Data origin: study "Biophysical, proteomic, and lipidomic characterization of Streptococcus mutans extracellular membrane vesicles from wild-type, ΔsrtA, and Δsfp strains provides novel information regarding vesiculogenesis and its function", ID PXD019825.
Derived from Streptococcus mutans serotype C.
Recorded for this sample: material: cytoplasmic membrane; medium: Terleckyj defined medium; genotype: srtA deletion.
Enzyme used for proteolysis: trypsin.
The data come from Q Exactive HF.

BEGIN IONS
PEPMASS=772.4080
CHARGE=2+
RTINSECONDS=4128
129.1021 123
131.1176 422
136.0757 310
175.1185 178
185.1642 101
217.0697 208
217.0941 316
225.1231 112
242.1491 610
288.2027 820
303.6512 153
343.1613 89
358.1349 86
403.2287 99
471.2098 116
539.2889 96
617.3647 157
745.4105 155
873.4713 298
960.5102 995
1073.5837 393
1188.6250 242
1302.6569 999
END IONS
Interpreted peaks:
y1	175.12
y2	288.20
y3	403.23
y5	617.36
y6	745.41
y7	873.47
y8	960.51
y9	1073.58
y10	1188.63
y11	1302.66
b2	242.15
b2-NH3	225.12
int NDL	343.16
int QND	358.13
Candidate sequences: {"LQNDLSQQLTDLR": "confident"}
Mods: none; Precursor mass error: +0.8 ppm; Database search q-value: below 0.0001; Measured neutral mass: 1542.801 Da